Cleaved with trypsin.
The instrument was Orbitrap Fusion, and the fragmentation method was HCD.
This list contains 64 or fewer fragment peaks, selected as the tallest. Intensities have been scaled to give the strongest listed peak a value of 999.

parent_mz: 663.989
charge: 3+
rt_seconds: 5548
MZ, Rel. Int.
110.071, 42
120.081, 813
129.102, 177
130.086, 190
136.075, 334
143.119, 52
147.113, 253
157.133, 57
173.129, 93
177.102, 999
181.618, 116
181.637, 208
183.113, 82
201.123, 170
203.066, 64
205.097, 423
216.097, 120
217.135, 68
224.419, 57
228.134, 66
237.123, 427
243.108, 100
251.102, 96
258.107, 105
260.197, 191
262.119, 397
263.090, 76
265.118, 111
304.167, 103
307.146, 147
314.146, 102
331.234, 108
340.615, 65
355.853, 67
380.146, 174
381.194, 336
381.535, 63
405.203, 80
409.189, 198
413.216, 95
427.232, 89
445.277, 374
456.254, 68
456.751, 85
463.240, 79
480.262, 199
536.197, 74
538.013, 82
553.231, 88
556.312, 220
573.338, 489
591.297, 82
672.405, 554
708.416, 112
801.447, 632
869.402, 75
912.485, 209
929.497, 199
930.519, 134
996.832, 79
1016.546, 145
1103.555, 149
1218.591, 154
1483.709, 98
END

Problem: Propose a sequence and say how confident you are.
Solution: GFGFVTYDSSQEVQNAIK - 0.99

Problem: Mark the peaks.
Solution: [(120.081, "F immonium"), (129.102, "y1-18"), (130.086, "y1-17"), (136.075, "Y immonium"), (147.113, "y1"), (173.129, "internal-VT-28"), (177.102, "a2"), (183.113, "internal-VT-18"), (201.123, "internal-VT"), (203.066, "internal-DS"), (205.097, "b2"), (216.097, "internal-SQ"), (228.134, "internal-VQ"), (237.123, "internal-TY-28"), (243.108, "internal-QN"), (258.107, "internal-QE"), (260.197, "y2"), (262.119, "b3"), (265.118, "internal-TY"), (304.167, "internal-GFV"), (314.146, "internal-QNA"), (331.234, "y3"), (380.146, "internal-TYD"), (381.194, "a4"), (409.189, "b4"), (413.216, "internal-VQNA"), (427.232, "internal-QNAI"), (445.277, "y4"), (456.254, "y8-18(2+)"), (556.312, "y5-17"), (573.338, "y5"), (591.297, "b6-18"), (672.405, "y6"), (801.447, "y7"), (912.485, "y8-17"), (929.497, "y8"), (1016.546, "y9"), (1218.591, "y11")]